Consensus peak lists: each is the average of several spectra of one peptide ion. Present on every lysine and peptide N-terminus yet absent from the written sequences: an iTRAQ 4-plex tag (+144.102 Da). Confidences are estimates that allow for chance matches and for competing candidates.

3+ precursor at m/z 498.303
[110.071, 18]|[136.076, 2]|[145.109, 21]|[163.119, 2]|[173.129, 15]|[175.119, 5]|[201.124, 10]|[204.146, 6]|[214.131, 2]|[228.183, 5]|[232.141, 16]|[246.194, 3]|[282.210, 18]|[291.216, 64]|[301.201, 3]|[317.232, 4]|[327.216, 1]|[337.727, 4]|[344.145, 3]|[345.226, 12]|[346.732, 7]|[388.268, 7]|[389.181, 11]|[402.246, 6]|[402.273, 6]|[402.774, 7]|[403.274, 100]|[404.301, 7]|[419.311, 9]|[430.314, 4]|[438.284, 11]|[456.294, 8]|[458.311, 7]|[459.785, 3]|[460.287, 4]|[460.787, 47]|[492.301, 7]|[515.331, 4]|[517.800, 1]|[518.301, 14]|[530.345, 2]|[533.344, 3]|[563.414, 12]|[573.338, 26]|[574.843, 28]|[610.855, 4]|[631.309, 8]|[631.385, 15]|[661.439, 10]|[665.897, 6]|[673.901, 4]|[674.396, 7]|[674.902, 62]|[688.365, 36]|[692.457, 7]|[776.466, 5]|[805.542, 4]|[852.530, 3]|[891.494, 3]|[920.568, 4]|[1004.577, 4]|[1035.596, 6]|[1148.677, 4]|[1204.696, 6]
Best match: SILDDIEKK (secure)
Modifications: only the fixed ones
Explained intensity: 65%
Bond coverage: 8 of 8
Residues whose order the peaks leave open: none
Annotated peaks:
ion	m/z
y_1 +K	291.216
y_2 +K	563.414
y_2 2+	282.210
y_3 +E	692.457
y_3 2+	346.732
y_4 +I	805.542
y_4 2+	403.274
y_5 +D	920.568
y_5 2+	460.787
y_6 +D	1035.596
y_6 2+	518.301
y_7 +L	1148.677
y_7 2+	574.843
y_8 2+ +I	631.385
b_1 +S	232.141
b_2 +I	345.226
b_3 +L	458.311
b_4 +D	573.338
b_5 +D	688.365
y_3-H2O 2+	337.727
b_2-H2O	327.216
a_1	204.146
a_2	317.232
a_3	430.314
parent-H2O 3+	492.301
LDD internal	344.145
EK internal	402.246
IEK internal	515.331
intact tag	145.109

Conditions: Taxon: Plasmodium falciparum. Fragmentation was done with HCD.